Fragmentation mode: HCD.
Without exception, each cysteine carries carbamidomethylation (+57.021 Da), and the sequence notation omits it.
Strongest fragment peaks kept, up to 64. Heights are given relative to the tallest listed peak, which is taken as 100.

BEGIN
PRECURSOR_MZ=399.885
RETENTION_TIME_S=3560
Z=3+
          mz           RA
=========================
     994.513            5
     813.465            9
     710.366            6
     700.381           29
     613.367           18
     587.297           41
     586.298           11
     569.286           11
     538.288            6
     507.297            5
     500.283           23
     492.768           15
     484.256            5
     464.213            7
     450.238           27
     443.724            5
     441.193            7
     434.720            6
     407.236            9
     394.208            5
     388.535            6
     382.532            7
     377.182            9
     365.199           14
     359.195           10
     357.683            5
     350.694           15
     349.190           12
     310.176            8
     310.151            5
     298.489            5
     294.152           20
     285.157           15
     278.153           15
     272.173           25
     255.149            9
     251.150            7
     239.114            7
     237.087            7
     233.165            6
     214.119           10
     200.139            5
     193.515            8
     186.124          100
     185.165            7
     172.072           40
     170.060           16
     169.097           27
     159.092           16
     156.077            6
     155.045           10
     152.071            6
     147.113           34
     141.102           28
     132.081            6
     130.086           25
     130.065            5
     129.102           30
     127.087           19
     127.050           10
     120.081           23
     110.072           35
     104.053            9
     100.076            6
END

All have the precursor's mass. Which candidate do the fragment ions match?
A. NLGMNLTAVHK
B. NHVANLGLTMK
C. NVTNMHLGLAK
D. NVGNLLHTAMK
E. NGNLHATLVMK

The answer is D. b and y ions matched to peaks: 2 for A, 2 for B, 3 for C, 12 for D and 3 for E.

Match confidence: 99%
Annotated peaks: {"104.053": "imm(M)", "110.072": "imm(H)", "129.102": "y(1)-H2O", "130.086": "y(1)-NH3", "147.113": "y(1)", "172.072": "int(GN)", "186.124": "a(2)", "214.119": "b(2)", "239.114": "int(HT)", "251.150": "int(LH)", "278.153": "y(2)", "285.157": "int(GNL)", "294.152": "y(5)++", "310.151": "int(HTA)", "349.190": "y(3)", "350.694": "y(6)++", "394.208": "prec-NH3+++", "407.236": "y(7)++", "441.193": "int(HTAM)", "450.238": "y(4)", "484.256": "y(9)-NH3++", "492.768": "y(9)++", "569.286": "y(5)-H2O", "587.297": "y(5)", "700.381": "y(6)", "813.465": "y(7)"}